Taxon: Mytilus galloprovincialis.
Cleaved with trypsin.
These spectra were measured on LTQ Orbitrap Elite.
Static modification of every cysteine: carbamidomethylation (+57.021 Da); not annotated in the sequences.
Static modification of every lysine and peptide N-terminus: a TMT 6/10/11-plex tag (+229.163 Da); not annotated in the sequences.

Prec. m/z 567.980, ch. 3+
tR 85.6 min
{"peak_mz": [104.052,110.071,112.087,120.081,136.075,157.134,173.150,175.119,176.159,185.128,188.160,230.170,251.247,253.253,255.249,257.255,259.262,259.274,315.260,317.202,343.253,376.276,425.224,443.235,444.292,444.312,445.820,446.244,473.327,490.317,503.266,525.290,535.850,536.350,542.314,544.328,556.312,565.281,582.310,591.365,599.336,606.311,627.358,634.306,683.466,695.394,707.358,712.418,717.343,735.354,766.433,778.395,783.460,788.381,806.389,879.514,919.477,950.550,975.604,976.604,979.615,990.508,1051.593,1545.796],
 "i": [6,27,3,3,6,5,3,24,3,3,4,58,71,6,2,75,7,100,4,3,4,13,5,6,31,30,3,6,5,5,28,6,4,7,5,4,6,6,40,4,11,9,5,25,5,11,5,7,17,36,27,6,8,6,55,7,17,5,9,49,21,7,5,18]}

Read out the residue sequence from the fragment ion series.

The precursor has m/z 567.980 and charge 3+, which gives a neutral mass of 1700.918 Da.

y series (read from the C-terminus; start 19.018, water plus a proton):
y1 175.119: +156.101 = R
y ion 542.314: +367.195 = a gap, left open
y ion 599.336: +57.022 = G
y ion 712.418: +113.082 = L/I
y ion 783.460: +71.042 = A
What is left from the last y ion to MH+: 918.47 = a gap, left open

b series, read from the N-terminus, starting from a proton (1.007):
b1 317.202: +316.195 = S with the terminal +229.16
b2 446.244: +129.042 = E
b3 503.266: +57.022 = G
b4 634.306: +131.040 = M
b5 735.354: +101.048 = T
b6 806.389: +71.035 = A
b7 919.477: +113.088 = L/I
b8 990.508: +71.031 = A

Reading, N- to C-terminus: SEGMTALALG(367.195 Da)R (unresolved stretches are given as masses). Each L may be isoleucine.

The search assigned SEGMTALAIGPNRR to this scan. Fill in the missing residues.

PNR accounts for the 367.195 gap (calc. 367.197).
Peptide mass: 1700.919 Da (calculated).

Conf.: 0.99
Assigned peaks: [(104.052, "imm M"), (112.087, "imm R-17"), (175.119, "y1"), (230.170, "cleaved tag"), (317.202, "b1"), (425.224, "int(GPNR)"), (446.244, "b2"), (503.266, "b3"), (525.290, "y4-17"), (542.314, "y4"), (582.310, "y5-17"), (599.336, "y5"), (606.311, "a4"), (634.306, "b4"), (695.394, "y6-17"), (707.358, "a5"), (712.418, "y6"), (717.343, "b5-18"), (735.354, "b5"), (766.433, "y7-17"), (778.395, "a6"), (783.460, "y7"), (788.381, "b6-18"), (806.389, "b6"), (879.514, "y8-17"), (919.477, "b7"), (950.550, "y9-17"), (990.508, "b8"), (1051.593, "y10-17")]